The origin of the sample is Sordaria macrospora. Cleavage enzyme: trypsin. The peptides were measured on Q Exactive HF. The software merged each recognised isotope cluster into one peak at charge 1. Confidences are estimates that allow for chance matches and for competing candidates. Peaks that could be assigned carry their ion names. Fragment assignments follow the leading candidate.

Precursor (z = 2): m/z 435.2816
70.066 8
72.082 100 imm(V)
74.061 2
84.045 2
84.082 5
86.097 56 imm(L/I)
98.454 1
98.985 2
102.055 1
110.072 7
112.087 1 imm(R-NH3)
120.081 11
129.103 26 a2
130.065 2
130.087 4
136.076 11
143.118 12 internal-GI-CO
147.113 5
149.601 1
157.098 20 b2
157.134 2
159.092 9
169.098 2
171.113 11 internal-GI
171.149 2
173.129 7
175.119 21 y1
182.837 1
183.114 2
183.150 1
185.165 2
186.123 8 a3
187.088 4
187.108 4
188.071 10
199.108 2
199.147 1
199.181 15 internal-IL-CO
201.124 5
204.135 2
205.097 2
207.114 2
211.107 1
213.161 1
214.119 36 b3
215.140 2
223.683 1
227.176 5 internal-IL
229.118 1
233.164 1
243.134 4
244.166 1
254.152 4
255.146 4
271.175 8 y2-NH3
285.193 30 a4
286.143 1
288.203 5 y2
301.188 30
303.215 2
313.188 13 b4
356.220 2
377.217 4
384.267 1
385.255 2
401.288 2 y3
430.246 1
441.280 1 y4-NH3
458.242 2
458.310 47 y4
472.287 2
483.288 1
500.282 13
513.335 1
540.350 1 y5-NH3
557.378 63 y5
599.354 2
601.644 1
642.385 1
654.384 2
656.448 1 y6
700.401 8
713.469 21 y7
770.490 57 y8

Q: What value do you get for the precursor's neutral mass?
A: Applying (m/z − 1.00728) × 2 yields 868.549 Da.

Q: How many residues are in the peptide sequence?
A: 9 residues.

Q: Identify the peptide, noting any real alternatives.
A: VGGVVGILR
Chance of being right: 99%

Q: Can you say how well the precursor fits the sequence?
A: Error -0.9 ppm vs. calculated m/z 435.2820.

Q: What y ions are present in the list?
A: y1, y2, y3, y4, y5, y6, y7 and y8.

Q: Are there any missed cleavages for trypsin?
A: Zero.